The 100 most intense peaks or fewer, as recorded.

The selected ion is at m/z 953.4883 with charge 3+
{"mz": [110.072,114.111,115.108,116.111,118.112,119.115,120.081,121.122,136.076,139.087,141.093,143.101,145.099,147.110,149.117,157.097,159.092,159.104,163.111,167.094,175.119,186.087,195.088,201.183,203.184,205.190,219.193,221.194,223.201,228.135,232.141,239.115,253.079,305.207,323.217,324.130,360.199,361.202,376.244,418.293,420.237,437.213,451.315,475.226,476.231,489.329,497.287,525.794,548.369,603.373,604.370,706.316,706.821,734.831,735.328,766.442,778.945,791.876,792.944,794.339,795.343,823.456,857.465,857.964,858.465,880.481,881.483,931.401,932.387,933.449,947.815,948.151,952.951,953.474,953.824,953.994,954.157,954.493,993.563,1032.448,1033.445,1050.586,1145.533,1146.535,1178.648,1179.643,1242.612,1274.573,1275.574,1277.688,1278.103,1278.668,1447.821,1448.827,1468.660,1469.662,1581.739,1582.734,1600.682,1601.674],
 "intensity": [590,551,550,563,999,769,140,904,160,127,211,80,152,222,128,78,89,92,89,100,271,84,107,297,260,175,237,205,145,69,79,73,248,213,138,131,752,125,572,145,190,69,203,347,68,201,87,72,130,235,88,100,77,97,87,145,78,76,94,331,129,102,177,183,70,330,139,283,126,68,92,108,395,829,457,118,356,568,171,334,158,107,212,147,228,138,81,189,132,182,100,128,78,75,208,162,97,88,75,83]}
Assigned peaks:
175.12: y1+ +R
232.14: y2+ +G
360.20: y3+ +Q
475.23: y4+ +D
794.34: y7+ +GFD
931.40: y8+ +H
1032.45: y9+ +T
1145.53: y10+ +I
1274.57: y11+ +E
706.32: y12++ +H
1468.66: y13+ +G
734.83: y13++
1581.74: y14+ +I
933.45: y17++ +GQV
376.24: b1+ +[+304.2054]-A
489.33: b2+ +L
603.37: b3+ +N
766.44: b4+ +Y
823.46: b5+ +G
880.48: b6+ +G
993.56: b7+ +I
1050.59: b8+ +G
1178.65: b9+ +Q
1447.82: b12+ +VIG
792.94: b13++ +H
857.47: b14++ +E
947.82: parent-NH3+++
167.09: internal GH-CO
186.09: internal GQ
195.09: internal GH
228.14: internal LN
239.12: internal TH
324.13: internal GHE
437.21: internal IGHE
110.07: immonium H
136.08: immonium Y
114.11: tag reporter
115.11: tag reporter
116.11: tag reporter
118.11: tag reporter
119.12: tag reporter
121.12: tag reporter
361.20: y3+ isotope
476.23: y4+ isotope
604.37: b3+ isotope
706.82: y12++ isotope
735.33: y13++ isotope
795.34: y7+ isotope
857.96: b14++ isotope
858.47: b14++ 2nd isotope
881.48: b6+ isotope
948.15: parent-NH3+++ isotope
1033.45: y9+ isotope
1146.54: y10+ isotope
1179.64: b9+ isotope
1275.57: y11+ isotope
1448.83: b12+ isotope
1469.66: y13+ isotope
1582.73: y14+ isotope
Potential peptides: {"[+304.2054]-ALNYGGIGQVIGHEITHGFDDQGR": "99%"}
Chemical formula: C118[13C]7H192N37[15N]O39; Monoisotopic mass: 2857.4414 Da; Share of listed intensity explained: 64%; Cleavages seen: 21 of 23; From protein: Endothelin-converting enzyme 1 (C7M84_021305, A0A3R7LPK0); Residues: 623-646; Order taken from the database: G18-D20

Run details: Organism: Penaeus vannamei. Sample details: material: hepatopancreas; treatment: white spot syndrome virus infection; time: 12 h post infection. Proteolysis was carried out with trypsin. The instrument in this experiment was Q Exactive HF.